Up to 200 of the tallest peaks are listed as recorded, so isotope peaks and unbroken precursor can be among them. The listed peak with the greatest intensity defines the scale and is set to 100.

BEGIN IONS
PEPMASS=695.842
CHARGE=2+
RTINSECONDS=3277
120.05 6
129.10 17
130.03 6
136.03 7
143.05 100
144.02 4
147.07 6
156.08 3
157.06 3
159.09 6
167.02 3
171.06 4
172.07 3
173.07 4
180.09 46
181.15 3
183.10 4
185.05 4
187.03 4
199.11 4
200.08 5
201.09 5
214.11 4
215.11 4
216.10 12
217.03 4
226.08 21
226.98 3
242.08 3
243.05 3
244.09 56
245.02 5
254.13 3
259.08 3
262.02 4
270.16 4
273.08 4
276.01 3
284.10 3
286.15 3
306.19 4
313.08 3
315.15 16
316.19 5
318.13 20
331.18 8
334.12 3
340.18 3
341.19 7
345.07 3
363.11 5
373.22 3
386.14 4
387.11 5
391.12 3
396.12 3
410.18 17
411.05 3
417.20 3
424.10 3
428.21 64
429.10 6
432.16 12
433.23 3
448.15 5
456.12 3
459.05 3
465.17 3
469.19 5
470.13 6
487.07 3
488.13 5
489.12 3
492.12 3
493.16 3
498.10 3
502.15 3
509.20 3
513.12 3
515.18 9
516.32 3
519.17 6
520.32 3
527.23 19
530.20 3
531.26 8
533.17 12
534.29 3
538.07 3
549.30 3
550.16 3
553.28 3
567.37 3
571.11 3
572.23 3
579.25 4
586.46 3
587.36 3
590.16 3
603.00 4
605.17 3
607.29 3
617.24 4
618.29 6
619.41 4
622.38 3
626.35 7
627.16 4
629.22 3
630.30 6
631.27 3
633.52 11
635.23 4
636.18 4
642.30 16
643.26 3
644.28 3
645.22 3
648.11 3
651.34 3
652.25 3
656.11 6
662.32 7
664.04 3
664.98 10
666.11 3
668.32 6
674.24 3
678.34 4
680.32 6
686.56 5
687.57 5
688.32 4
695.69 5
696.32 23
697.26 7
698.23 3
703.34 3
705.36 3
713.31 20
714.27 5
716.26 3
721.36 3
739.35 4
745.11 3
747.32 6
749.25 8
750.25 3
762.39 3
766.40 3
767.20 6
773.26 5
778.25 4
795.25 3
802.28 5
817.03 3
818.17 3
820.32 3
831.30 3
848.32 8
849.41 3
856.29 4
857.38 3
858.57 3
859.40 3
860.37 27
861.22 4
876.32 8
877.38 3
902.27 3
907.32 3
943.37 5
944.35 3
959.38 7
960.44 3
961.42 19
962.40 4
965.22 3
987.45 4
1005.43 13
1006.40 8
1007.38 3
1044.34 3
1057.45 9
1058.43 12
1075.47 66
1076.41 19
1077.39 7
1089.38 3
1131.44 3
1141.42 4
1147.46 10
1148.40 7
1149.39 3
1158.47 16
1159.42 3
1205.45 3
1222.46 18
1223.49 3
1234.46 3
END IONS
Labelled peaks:
* 129.10 = y1-H2O
* 147.07 = y1
* 216.10 = a2
* 226.08 = b2-H2O
* 244.09 = b2
* 315.15 = b3
* 386.14 = b4
* 448.15 = y4
* 515.18 = b5
* 516.32 = b5 M+1
* 773.26 = b7
* 876.32 = y8
* 877.38 = y8 M+1
* 943.37 = b9
* 944.35 = b9 M+1
* 1005.43 = y9
* 1006.40 = y9 M+1
* 1058.43 = y10-H2O
* 1147.46 = y11
* 1148.40 = y11 M+1
Rank 1: AD(+57.02)AAEEEVASLTK (80%); or (+57.02)-ADAAEEEVASLTK (5%)
The peaks do not settle the modification site.
Source protein: Tropomyosin (A0A913Y901)

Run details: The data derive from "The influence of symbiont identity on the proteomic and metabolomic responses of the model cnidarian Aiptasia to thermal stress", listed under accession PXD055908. The sample originates from Exaiptasia diaphana. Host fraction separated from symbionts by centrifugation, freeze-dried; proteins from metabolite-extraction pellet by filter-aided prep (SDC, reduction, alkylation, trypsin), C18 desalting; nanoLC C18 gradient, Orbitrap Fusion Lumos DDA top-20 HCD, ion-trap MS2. Sample conditions: material: host tissue fraction (symbionts removed). enzyme=trypsin. Instrument used: Orbitrap Fusion Lumos. Fragmentation used: HCD. Fragments were measured at unit resolution, so match them within 0.5 m/z.